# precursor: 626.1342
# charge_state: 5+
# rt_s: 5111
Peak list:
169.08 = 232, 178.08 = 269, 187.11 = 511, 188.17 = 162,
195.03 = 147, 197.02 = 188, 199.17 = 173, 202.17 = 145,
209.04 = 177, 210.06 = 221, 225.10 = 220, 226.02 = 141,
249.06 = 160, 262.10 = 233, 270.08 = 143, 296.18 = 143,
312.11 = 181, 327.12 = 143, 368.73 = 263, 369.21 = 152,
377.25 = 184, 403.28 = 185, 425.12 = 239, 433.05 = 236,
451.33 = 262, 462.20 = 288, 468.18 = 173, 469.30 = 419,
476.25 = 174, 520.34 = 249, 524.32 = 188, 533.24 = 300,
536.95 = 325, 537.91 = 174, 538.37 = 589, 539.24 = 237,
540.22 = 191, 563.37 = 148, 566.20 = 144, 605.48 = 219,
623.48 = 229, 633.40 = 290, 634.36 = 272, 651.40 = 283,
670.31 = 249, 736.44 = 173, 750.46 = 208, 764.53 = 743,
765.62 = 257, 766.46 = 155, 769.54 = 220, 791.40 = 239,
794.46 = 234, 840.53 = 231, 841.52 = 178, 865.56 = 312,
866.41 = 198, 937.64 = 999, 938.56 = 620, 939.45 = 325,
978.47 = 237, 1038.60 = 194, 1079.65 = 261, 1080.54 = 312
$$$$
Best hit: LLSHSLLVTLAC(+57.02)HLPND(+57.02)FTPAVHASLDK
Estimated confidence: possible, 40%
Runners-up: LLSHSLLVTLAC(+57.02)H(+57.02)LPNDFTPAVHASLDK (unlikely, 30%)
Measured neutral mass: 3125.635 Da
Ion assignments for the first candidate:
199.17 → a2
262.10 → y2
296.18 → b3-H2O
451.33 → b4
462.20 → y4
469.30 → y9^2+
533.24 → y5
538.37 → b5
539.24 → b5 isotope
633.40 → b6-H2O
651.40 → b6
670.31 → y6
736.44 → y13^2+ or a7
764.53 → b7
765.62 → b7 isotope
769.54 → y7
840.53 → y8
865.56 → b23^3+
937.64 → y9
938.56 → y9 isotope
1038.60 → y10

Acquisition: Enzyme used for proteolysis: trypsin. Fragmentation was carried out by HCD. Fragment masses are of low resolution, good to about 0.5 m/z.